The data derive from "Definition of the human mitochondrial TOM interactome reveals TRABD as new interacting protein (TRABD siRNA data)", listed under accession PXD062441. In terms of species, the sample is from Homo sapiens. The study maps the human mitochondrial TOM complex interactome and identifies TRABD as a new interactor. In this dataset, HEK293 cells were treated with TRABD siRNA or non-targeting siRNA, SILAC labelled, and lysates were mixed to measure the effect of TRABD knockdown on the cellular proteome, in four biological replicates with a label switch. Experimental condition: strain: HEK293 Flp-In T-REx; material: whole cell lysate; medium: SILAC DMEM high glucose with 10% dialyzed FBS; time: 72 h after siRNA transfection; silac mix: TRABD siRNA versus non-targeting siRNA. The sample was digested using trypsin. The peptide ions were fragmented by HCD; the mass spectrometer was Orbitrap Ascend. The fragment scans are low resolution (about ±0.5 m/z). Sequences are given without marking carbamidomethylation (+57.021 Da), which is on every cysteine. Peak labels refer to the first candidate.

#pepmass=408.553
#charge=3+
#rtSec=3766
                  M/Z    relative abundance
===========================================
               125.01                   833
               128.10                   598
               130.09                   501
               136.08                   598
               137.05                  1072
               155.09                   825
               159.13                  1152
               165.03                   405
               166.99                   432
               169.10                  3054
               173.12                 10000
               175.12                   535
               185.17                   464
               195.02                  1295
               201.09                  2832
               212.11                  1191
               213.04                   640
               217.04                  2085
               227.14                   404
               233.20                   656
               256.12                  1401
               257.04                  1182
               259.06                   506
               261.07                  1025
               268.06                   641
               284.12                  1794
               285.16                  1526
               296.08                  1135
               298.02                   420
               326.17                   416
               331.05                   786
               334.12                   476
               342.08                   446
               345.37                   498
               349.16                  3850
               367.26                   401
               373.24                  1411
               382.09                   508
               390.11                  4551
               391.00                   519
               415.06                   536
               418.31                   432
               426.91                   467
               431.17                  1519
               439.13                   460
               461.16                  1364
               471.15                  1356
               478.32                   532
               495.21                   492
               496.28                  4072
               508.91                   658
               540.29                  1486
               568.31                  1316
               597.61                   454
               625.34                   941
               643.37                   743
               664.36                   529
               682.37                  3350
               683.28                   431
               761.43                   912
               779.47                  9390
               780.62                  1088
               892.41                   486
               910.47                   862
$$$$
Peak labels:
137.05: y1-H2O
155.09: y1
159.13: imm. W
173.12: a2
175.12: y3^2+
195.02: y2-NH3
201.09: b2
212.11: y2
349.16: y3
390.11: y6^2+
478.32: y4-H2O
496.28: y4
682.37: y5
683.28: y5 M+1
779.47: y6
780.62: y6 M+1
910.47: y7
Putative peptide: LSLMPWFHGK(+8.01) (99%)
Modified residues: a heavy SILAC label on K10
Calculated monoisotopic mass: 1222.6412 Da
Precursor neutral mass: 1222.637 Da
Residues the ladder does not order: L1-S2